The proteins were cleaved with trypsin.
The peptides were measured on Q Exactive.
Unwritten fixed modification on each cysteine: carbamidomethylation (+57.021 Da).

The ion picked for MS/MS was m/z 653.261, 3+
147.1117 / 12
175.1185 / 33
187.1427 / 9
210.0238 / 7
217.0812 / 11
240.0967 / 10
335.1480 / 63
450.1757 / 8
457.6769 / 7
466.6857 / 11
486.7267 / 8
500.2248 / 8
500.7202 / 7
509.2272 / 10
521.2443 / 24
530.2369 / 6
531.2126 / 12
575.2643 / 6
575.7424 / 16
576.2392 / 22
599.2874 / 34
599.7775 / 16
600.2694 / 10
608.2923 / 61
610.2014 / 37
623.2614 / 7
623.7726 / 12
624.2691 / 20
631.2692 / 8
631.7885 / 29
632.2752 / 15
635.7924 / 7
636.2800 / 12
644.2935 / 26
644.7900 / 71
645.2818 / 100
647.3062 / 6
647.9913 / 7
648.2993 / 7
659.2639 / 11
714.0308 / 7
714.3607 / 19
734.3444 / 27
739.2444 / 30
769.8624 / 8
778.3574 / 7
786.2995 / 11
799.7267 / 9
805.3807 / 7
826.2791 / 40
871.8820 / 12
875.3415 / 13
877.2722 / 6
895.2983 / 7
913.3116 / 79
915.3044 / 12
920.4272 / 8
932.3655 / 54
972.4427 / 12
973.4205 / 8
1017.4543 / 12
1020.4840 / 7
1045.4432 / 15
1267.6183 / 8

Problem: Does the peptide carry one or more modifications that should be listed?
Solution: No, nothing to report.

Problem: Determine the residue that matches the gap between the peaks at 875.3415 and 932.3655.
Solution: Taking the difference yields 57.0240, in agreement with glycine (G), residue mass 57.0215.

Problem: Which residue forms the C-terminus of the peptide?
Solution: That is arginine (R).

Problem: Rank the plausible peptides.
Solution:
1. GSDRDGATDGLSSECDCR | 0.99

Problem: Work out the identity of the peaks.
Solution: 913.3116 y7; 335.1480 y2; 932.3655 b10; 826.2791 y6; 610.2014 y4; 175.1185 y1; 739.2444 y5; 1045.4432 b11; 875.3415 b9; 1017.4543 a11; 531.2126 b5; 466.6857 b10(2+); 659.2639 b7; 217.0812 y3-NH3(2+); 450.1757 y3; 457.6769 b10-H2O(2+); 895.2983 y7-H2O

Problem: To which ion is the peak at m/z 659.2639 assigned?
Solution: The peak at m/z 659.2639 is the ion b7, which here means the first 7 residues (GSDRDGA), charge 1+.

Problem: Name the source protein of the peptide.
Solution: Desmoglein-4 (Dsg4, Q7TMD7, Mus musculus), residues 239 to 256.

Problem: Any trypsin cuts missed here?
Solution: It contains 1, located after R4.

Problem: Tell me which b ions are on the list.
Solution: b5, b7, b9, b10 and b11.